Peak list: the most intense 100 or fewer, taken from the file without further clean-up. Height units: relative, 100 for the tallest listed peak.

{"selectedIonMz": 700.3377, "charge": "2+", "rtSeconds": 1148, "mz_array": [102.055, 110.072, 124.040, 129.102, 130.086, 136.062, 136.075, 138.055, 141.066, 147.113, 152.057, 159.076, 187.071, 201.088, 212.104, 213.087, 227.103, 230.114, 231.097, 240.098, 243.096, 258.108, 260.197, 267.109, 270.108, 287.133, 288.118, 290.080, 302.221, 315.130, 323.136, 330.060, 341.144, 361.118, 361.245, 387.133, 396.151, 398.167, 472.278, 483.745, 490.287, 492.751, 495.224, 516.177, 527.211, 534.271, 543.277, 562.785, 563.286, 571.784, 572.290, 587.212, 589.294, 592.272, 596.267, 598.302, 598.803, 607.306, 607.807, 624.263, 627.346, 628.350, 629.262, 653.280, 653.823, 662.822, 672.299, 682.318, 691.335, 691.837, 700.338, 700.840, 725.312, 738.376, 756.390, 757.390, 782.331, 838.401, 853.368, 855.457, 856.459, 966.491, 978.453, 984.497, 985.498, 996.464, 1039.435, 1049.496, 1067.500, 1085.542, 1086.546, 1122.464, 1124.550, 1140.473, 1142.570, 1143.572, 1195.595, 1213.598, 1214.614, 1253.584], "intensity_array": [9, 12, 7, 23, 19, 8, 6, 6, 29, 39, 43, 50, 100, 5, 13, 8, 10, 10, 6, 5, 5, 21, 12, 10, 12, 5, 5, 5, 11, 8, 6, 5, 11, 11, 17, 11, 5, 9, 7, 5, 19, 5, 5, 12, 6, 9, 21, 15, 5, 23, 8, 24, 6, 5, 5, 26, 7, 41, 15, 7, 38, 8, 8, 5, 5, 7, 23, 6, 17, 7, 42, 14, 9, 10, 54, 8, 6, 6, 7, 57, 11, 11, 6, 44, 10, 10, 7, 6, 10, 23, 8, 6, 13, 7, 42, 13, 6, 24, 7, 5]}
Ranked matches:
1. GEAGTEVEHETLK, very high
Modified residues: none; Precursor mass error: -1.3 ppm; Intensity explained: 75%; Backbone bonds with an ion: 11 of 12; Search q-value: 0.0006
Peak labels: b2 (187.071), y7 (855.457), y6 (756.390), a2 (159.076), y8 (984.497), y10 (1142.570), precursor 2+ (700.338), y11 2+ (607.306), y1 (147.113), y5 (627.346), y11-H2O 2+ (598.302), y11 (1213.598), y10 2+ (571.784), y9 (1085.542), y1-H2O (129.102), y9 2+ (543.277), b3 (258.108), y1-NH3 (130.086), y4 (490.287), y3 (361.245), precursor-H2O 2+ (691.335), y10-H2O 2+ (562.785), y11 2+ iso1 (607.807), precursor 2+ iso1 (700.840), y10 iso1 (1143.572), y10-H2O (1124.550), y2 (260.197), imm H (110.072), int GTE-H2O (270.108), y8-H2O (966.491), y7 iso1 (856.459), int EH (267.109), y8 iso1 (985.498), y6-H2O (738.376), a3 (230.114), b5-H2O (398.167), y9-H2O 2+ (534.271), imm E (102.055), y10 2+ iso1 (572.290), b4 (315.130), y6 iso1 (757.390), y5 iso1 (628.350), y9 iso1 (1086.546), int TE-H2O (213.087), y11-H2O 2+ iso1 (598.803), y12-H2O 2+ (662.822), y4-H2O (472.278), b11 (1140.473), b10 (1039.435), precursor-H2O 2+ iso1 (691.837), int TE (231.097), b11-H2O (1122.464), b6-H2O (527.211), y11-H2O (1195.595), b3-H2O (240.098), y10-H2O 2+ iso1 (563.286), int EHE (396.151), int EA (201.088), y8 2+ (492.751), a4 (287.133), int GTE (288.118), y8-H2O 2+ (483.745)

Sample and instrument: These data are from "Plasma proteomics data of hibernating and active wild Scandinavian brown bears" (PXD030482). Species sampled: Ursus arctos arctos. The sample: material: blood plasma (EDTA); extract: 50K MWCO filter permeate. Protease for the digest: trypsin. The fragmentation method was HCD, and the measurements were made on Q Exactive HF.